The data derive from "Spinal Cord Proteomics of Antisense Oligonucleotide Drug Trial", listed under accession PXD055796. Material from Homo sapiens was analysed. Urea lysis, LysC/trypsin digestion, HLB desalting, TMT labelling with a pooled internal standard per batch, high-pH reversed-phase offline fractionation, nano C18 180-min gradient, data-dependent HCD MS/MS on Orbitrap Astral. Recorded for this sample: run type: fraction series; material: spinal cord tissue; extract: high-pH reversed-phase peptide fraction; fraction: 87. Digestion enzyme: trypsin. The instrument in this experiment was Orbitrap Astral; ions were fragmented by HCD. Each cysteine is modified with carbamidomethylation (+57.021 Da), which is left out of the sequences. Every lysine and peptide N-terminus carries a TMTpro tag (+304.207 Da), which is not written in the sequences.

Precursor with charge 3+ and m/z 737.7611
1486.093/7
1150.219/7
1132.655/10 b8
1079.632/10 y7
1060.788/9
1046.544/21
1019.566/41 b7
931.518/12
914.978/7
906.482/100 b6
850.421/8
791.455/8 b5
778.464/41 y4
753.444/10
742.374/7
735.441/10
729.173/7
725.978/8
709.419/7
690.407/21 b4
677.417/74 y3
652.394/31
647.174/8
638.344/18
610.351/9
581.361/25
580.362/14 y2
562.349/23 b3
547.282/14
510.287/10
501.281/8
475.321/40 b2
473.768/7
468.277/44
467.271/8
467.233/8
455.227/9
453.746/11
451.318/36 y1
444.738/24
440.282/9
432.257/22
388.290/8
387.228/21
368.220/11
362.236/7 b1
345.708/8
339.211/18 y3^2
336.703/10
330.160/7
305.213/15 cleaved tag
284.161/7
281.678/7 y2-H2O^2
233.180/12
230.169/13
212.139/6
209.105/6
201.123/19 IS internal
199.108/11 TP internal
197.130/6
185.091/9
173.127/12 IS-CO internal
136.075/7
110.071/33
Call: GISQTN[Deamidated]LITTVTPEK
Posterior probability: 0.99
Mass error: -1.8 ppm; Cleavages seen: 12 of 14; Organism: Homo sapiens; Observed mass: 2210.261 Da; Residues the ladder does not order: T9-V11